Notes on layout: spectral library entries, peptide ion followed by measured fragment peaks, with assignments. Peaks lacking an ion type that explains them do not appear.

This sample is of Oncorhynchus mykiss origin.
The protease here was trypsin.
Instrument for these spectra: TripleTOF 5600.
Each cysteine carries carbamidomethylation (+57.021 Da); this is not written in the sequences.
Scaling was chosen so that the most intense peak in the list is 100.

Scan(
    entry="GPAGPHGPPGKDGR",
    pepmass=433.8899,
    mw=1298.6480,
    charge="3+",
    data=[(208.104,2,"b3-H2O"),(232.139,14,"y2"),(292.141,3,"int. GPH"),(347.163,5,"y3"),(392.207,7,"y8^2"),(427.892,4,"prec-H2O^3"),(517.243,3,"b6"),(528.771,3,"y11-H2O^2"),(532.281,9,"y5"),(629.333,22,"y6"),(726.401,14,"y7"),(766.375,3,"y8-NH3"),(783.412,22,"y8"),(825.385,3,"b10"),(920.473,3,"y9"),(1017.511,5,"y10"),(1074.538,15,"y11"),(1145.577,47,"y12"),(1242.635,6,"y13"),(1299.651,100,"prec")]
)
Match confidence: very high, 99%

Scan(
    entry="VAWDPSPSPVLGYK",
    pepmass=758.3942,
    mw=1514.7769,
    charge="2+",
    data=[(310.174,14,"y2"),(357.186,17,"b3"),(367.196,35,"y3"),(369.176,15,"int. PSPS"),(373.148,38,"int. AWD"),(381.212,24,"int. PSPV"),(472.217,66,"b4"),(480.279,55,"y4"),(565.299,14,"int. PSPSPV"),(569.275,8,"b5"),(580.298,13,"y11^2"),(656.306,10,"b6"),(676.401,100,"y6"),(763.433,27,"y7"),(842.483,10,"y8-H2O"),(860.489,21,"y8"),(947.511,73,"y9"),(1026.556,29,"y10-H2O"),(1036.504,7,"b10"),(1044.573,57,"y10"),(1159.598,97,"y11"),(1345.689,19,"y12")]
)
Match confidence: very high, 99%

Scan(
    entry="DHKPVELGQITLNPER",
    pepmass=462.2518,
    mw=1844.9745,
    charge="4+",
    data=[(253.090,16,"b2"),(383.211,16,"y3-H2O"),(401.212,100,"y3"),(498.230,16,"y4-NH3"),(502.764,16,"b9^2"),(515.253,90,"y4"),(609.834,16,"b11^2"),(791.435,9,"a7"),(819.429,10,"b7"),(876.473,6,"b8"),(1117.600,24,"b10")]
)
Match confidence: very high, 99%

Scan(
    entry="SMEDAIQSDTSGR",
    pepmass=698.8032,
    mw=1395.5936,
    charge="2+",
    data=[(201.071,3,"b2-H2O"),(219.082,16,"b2"),(245.079,5,"int. ED"),(420.222,14,"y4"),(463.149,8,"b4"),(516.172,7,"b5-H2O"),(534.195,11,"b5"),(535.249,11,"y5"),(622.285,38,"y6"),(732.329,8,"y7-H2O"),(733.303,15,"y7-NH3"),(750.338,100,"y7"),(846.393,5,"y8-NH3"),(863.432,37,"y8"),(934.466,28,"y9"),(1032.463,6,"y10-NH3"),(1049.483,31,"y10"),(1160.510,14,"y11-H2O"),(1178.545,39,"y11"),(1309.592,2,"y12")]
)
Match confidence: very high, 99%

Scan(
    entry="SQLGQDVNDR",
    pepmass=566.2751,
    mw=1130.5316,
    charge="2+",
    data=[(216.097,64,"b2"),(329.182,12,"b3"),(503.258,15,"y4"),(557.268,6,"prec-H2O^2"),(618.279,28,"y5"),(746.343,15,"y6"),(786.346,9,"y7-NH3"),(803.367,100,"y7"),(916.435,86,"y8"),(1027.465,9,"y9-NH3")]
)
Match confidence: very high, 99%